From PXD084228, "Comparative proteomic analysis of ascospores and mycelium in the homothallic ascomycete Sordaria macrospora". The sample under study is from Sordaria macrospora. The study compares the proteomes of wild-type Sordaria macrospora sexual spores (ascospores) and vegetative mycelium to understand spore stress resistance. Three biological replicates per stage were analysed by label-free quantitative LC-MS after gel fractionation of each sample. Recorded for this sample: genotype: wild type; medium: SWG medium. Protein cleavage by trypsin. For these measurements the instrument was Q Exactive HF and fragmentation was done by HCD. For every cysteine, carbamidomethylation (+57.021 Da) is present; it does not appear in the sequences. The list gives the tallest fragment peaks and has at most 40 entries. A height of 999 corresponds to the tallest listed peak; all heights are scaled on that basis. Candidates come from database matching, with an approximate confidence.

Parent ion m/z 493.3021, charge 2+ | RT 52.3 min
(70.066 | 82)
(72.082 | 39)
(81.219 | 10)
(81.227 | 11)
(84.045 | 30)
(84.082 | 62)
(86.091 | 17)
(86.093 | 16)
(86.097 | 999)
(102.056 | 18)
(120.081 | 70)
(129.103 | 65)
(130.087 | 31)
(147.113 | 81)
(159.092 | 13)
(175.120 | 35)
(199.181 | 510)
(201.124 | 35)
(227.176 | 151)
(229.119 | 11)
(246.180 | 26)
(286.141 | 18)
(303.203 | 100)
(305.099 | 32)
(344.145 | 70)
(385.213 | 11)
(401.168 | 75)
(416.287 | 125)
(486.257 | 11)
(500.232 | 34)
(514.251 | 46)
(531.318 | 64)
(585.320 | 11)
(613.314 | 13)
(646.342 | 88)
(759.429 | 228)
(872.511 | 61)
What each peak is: {"86.097": "imm(L/I)", "199.181": "a2", "759.429": "y7", "227.176": "b2", "416.287": "y4", "303.203": "y3", "646.342": "y6", "147.113": "y1", "401.168": "internal-DDLG", "344.145": "internal-LDD", "129.103": "y1-H2O", "531.318": "y5", "84.082": "imm(K-NH3)", "872.511": "y8", "72.082": "imm(V)", "201.124": "internal-LD-CO", "130.087": "y1-NH3", "246.180": "y2", "286.141": "internal-DLG", "229.119": "internal-LD"}
Best match: LLLDDLGVK (prob. 0.99)
Modified residues: none
Mass error: +4.2 ppm
Explained intensity: 86%
Cleavages seen: 8 of 8
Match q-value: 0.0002
Source protein: AB hydrolase-1 domain-containing protein (SMACR_07068, A0A8S8ZA59)
Protein positions: 151-159
Protein's organism: Sordaria macrospora